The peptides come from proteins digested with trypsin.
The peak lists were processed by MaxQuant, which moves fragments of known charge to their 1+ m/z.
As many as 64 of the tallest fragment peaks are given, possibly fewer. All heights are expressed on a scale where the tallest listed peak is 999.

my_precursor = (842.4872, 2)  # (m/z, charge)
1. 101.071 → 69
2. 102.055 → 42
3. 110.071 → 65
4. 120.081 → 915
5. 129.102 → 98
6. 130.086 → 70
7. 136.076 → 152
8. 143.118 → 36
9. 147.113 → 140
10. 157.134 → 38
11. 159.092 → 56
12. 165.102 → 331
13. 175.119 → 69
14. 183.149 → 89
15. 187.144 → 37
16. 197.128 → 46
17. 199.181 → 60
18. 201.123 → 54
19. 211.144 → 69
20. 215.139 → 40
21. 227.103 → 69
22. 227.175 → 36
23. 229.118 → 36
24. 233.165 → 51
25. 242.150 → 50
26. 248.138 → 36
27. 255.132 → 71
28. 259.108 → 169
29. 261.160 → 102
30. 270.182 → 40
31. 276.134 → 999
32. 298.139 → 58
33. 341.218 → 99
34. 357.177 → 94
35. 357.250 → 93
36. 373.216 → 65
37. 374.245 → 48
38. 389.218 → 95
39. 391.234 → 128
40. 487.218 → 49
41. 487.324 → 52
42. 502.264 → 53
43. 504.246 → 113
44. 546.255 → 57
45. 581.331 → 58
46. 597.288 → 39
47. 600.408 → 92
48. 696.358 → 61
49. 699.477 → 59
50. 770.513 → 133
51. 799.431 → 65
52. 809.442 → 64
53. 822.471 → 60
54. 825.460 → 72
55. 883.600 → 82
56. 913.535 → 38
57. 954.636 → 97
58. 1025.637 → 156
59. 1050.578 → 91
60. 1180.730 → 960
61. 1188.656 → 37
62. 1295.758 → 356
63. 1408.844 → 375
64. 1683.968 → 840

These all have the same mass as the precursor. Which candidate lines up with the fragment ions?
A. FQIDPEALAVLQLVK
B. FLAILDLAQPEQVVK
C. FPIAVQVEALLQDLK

Pick A, FQIDPEALAVLQLVK. b and y ions matched in the spectrum: 13 for A, 2 for B and 1 for C.

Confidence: 0.99
Annotation: imm(Q) = 101.071, imm(E) = 102.055, imm(F) = 120.081, y1-H2O = 129.102, y1-NH3 = 130.086, y1 = 147.113, internal-ID-CO = 201.123, internal-PE = 227.103, internal-ID = 229.118, internal-QI = 242.150, a2 = 248.138, b2-NH3 = 259.108, b2 = 276.134, internal-PEA = 298.139, internal-VLQ = 341.218, internal-QID = 357.177, b3 = 389.218, b4-NH3 = 487.218, y4 = 487.324, b4 = 504.246, internal-PEALAV = 581.331, y5 = 600.408, y6 = 699.477, y7 = 770.513, y8 = 883.600, y9 = 954.636, y11 = 1180.730, y12 = 1295.758, y13 = 1408.844, precursor = 1683.968